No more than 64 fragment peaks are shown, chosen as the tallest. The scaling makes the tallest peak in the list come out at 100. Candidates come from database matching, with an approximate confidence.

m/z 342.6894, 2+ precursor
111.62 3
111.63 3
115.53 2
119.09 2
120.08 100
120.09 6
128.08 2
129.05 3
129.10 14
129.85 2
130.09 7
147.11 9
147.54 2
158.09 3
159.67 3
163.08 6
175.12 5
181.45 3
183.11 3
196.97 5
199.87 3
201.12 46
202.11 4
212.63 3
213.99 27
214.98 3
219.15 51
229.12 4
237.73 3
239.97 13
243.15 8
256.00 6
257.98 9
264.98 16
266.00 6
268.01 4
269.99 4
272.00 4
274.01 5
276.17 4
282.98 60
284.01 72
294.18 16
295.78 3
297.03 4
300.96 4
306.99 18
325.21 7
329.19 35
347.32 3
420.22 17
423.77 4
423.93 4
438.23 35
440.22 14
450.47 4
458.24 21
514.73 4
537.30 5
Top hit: FVGSFK
Estimated confidence: strong
PTMs: none
Precursor error: -0.0 ppm
Intensity explained: 35%
Bonds covered: 4 of 5
Precursor neutral mass: 683.364 Da
Order not shown by the fragments: G3-S4
Matched peaks: 120.08 [immonium F], 129.10 [y1-H2O], 130.09 [y1-NH3], 147.11 [y1], 219.15 [a2], 276.17 [a3], 294.18 [y2], 420.22 [y4-H2O], 438.23 [y4], 537.30 [y5]

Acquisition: Organism(s): Homo sapiens. The protease used was trypsin. Precursors were fragmented using HCD.